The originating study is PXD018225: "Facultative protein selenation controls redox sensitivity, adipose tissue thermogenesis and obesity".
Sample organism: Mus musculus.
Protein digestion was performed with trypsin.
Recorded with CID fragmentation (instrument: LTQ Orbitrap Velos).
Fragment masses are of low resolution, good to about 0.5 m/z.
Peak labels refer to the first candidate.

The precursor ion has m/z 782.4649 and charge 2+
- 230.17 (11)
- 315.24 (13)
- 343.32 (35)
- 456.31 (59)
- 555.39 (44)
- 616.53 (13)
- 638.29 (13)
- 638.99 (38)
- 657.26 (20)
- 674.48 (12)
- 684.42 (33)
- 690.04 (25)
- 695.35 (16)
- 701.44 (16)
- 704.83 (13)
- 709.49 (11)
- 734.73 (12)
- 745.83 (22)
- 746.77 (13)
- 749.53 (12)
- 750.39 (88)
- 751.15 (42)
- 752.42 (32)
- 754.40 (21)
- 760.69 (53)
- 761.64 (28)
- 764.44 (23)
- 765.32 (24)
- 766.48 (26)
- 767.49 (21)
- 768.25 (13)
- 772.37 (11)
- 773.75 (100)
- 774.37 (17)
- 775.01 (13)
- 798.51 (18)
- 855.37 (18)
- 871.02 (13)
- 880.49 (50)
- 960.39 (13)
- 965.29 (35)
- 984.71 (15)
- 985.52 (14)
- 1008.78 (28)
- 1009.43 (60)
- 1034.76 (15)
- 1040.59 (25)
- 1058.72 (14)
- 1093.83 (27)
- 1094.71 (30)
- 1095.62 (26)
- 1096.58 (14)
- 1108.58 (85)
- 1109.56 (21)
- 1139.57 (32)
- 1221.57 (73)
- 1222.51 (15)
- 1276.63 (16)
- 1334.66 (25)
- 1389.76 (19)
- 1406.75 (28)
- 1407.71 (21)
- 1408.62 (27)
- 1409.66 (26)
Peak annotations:
m/z 638.29: y5
m/z 709.49: y6 +A
m/z 766.48: y7 +G
m/z 880.49: y8 +N
m/z 1009.43: y9 +E
m/z 1108.58: y10 +V
m/z 1221.57: y11 +L
m/z 343.32: b1 +(tmt)-L
m/z 456.31: b2 +L
m/z 555.39: b3 +V
m/z 684.42: b4 +E
m/z 798.51: b5 +N
m/z 855.37: b6 +G
m/z 1040.59: b8 +AN
m/z 1139.57: b9 +V
m/z 1276.63: b10 +H
m/z 638.99: b10++
m/z 1389.76: b11 +I
m/z 315.24: a1
m/z 773.75: precursor-H2O++
m/z 1109.56: y10 iso1
m/z 1222.51: y11 iso1
Best hit: (tmt)-LLVENGANVHIR (confidence 99%)
Chemical formula: C66[13C]4H119N20[15N]O19
Calculated mass: 1562.9096 Da
Mass error: +3.6 ppm
Intensity explained: 46%
Cleavages seen: 11 of 11
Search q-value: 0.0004
Species: Mus musculus
Residues whose order the peaks leave open: none